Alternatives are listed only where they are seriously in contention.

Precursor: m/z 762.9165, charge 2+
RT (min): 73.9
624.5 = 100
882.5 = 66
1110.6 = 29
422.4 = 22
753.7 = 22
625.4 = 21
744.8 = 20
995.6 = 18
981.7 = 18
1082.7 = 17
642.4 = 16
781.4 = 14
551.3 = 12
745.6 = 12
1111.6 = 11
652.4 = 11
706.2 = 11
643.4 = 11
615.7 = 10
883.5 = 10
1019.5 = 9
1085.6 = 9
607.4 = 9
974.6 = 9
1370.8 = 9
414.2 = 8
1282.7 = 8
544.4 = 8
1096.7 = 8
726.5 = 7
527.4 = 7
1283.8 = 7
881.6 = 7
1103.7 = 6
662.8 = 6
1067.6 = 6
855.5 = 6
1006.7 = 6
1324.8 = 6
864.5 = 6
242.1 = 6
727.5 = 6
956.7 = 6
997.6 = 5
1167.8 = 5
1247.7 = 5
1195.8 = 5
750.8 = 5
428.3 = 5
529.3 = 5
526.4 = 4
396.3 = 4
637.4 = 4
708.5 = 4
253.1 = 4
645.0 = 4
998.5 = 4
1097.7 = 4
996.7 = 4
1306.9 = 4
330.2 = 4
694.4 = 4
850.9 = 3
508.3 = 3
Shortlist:
  TVELTVTETEPGIK[+8.0142] (0.99)
PTMs: a heavy SILAC label on K14 | Calculated mass: 1523.8174 Da | Bond coverage: 10 of 13 | From protein: Elongation factor P (efp, A6QH73) | Location: 128-141 | Protein's organism: Staphylococcus aureus | Observed mass: 1523.818 Da
Fragment annotation:
330.2,b3
422.4,y4
526.4,b5-18
544.4,b5
551.3,y5
652.4,y6
726.5,b7-18
753.7,p-18^2
781.4,y7
855.5,b8-18
864.5,y8-18
882.5,y8
883.5,y8 isotope
956.7,b9-18
974.6,b9
981.7,y9
1082.7,y10
1085.6,b10-18
1103.7,b10
1195.8,y11
1306.9,y12-18
1324.8,y12
1370.8,b13

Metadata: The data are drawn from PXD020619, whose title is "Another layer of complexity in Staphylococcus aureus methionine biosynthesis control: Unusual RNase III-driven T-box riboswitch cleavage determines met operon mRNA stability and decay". Sample: Staphylococcus aureus subsp. aureus str. Newman. Enzyme used for proteolysis: trypsin. Fragmentation technique: CID. Fragment m/z values are accurate only to about 0.5.